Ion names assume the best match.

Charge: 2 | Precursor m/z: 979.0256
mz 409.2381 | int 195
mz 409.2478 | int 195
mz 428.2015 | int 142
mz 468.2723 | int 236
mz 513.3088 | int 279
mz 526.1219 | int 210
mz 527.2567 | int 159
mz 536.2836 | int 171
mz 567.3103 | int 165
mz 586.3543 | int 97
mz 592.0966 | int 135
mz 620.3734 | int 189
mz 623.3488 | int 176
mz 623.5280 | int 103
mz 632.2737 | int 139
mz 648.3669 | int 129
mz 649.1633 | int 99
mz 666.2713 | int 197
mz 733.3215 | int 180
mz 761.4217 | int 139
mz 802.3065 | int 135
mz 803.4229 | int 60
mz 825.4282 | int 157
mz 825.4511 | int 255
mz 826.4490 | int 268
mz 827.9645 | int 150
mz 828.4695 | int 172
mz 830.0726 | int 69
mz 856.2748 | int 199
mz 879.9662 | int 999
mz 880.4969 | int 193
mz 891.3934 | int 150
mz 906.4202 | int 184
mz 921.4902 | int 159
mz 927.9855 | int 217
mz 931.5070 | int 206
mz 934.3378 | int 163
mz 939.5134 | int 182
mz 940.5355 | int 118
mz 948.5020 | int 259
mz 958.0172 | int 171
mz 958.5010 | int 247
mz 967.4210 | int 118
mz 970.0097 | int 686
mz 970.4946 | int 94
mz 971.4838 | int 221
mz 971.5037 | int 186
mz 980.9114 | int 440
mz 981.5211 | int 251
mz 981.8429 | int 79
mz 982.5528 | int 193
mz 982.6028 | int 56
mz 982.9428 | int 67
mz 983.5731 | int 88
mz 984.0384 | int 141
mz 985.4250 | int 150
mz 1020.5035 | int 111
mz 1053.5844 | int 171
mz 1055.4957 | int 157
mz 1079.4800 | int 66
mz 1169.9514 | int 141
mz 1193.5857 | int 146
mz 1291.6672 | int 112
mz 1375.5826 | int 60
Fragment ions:
y16^2+: 879.9662
p-H2O^2+: 970.0097
y4: 513.3088
y7 iso1: 826.4490
y7: 825.4511
b4: 409.2478
y9: 1053.5844
b6: 567.3103
y17-H2O^2+: 921.4902
b7-H2O: 648.3669
y11: 1291.6672
p-NH3^2+: 970.4946
b8: 803.4229
Candidate peptides:
#1 PTPIGTVHTDLPSQPQLR [0.65]
#2 something unlisted [0.35]
Precursor neutral mass: 1956.037 Da

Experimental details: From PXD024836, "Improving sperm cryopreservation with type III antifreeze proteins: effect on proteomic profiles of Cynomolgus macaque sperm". Conditions of this sample: organism: Macaca fascicularis; material: sperm. The proteins underwent trypsin digestion. Data acquired on timsTOF Pro.